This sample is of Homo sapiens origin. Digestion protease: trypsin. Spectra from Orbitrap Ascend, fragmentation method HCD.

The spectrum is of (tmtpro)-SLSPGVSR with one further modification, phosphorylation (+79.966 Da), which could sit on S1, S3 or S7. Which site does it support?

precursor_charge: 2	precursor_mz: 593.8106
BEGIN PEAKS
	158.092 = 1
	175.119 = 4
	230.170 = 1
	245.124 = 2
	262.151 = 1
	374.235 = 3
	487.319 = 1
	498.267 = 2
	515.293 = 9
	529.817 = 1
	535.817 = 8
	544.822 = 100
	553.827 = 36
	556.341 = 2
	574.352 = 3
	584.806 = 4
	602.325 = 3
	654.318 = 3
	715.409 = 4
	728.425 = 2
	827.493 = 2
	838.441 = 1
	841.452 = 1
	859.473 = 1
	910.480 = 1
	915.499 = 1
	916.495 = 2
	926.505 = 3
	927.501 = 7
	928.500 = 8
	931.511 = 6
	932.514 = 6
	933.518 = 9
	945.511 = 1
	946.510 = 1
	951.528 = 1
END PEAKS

Position of the modification: S1. Written out: (tmtpro)-S(ph)LSPGVSR. The modification must be on S1, not on S3, to fit y6 at 602.325 and y7 at 715.409. The modification must be on S1, not on S7, to fit y5 at 515.293, y6 at 602.325 and y7 at 715.409.

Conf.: confident, 99%
Matched peaks:
175.119,y1
262.151,y2
515.293,y5
602.325,y6
715.409,y7
158.092,y1-NH3
245.124,y2-NH3
498.267,y5-NH3
487.319,b2-H3PO4
574.352,b3-H3PO4
654.318,b3-H2O
728.425,b5-H3PO4
827.493,b6-H3PO4
544.822,precursor-H3PO4++
584.806,precursor-H2O++